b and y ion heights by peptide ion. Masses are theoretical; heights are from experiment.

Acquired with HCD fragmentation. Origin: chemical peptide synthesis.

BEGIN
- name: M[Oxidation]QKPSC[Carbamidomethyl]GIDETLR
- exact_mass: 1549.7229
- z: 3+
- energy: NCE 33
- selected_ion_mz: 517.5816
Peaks
175.119[105] y1
195.129[4] y3^2+
276.101[71] b2
288.203[38] y2
317.164[11] y5^2+
373.706[10] y6^2+
374.659[11] b6^2+
389.251[160] y3
403.170[54] b7^2+
404.196[23] b3
459.712[10] b8^2+
482.232[14] y8^2+
518.293[304] y4
574.274[64] y10^2+
581.747[4] b10^2+
588.281[21] b5
633.320[999] y5
638.322[85] y11^2+
702.351[5] y12^2+
746.404[97] y6
748.312[11] b6
803.426[207] y7
805.333[135] b7
918.417[10] b8
963.456[24] y8
1033.444[5] b9
1050.488[24] y9
1147.541[38] y10
END

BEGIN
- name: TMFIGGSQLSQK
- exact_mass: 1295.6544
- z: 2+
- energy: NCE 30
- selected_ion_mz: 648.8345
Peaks
147.113[39] y1
233.095[580] b2
275.171[23] y2
362.203[116] y3
380.164[388] b3
459.256[52] y9^2+
475.287[45] y4
493.248[20] b4
532.790[25] y10^2+
603.346[11] y5
690.378[40] y6
747.400[144] y7
804.421[999] y8
917.505[409] y9
1064.573[382] y10
END

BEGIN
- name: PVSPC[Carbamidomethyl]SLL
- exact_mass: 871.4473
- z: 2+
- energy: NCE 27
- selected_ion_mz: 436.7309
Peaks
132.102[980] y1
197.128[64] b2
245.186[261] y2
284.160[260] b3
381.213[54] b4
541.244[321] b5
628.276[999] b6
741.360[271] b7
END

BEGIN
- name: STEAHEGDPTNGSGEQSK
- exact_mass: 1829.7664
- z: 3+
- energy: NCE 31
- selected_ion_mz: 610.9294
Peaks
147.113[47] y1
189.087[199] b2
234.145[116] y2
346.664[10] y7^2+
362.203[102] y3
389.167[24] b4
403.686[28] y8^2+
414.162[107] b8^2+
462.688[94] b9^2+
502.736[121] y10^2+
513.212[165] b10^2+
526.226[109] b5
548.267[319] y5
570.234[35] b11^2+
598.744[37] b12^2+
635.299[293] y6
642.260[11] b13^2+
655.268[101] b6
692.321[601] y7
712.290[62] b7
721.811[13] y14^2+
735.292[10] b15^2+
806.364[351] y8
821.851[31] y16^2+
827.317[999] b8
872.374[21] y17^2+
907.412[47] y9
924.369[66] b9
1004.464[16] y10
1025.417[92] b10
END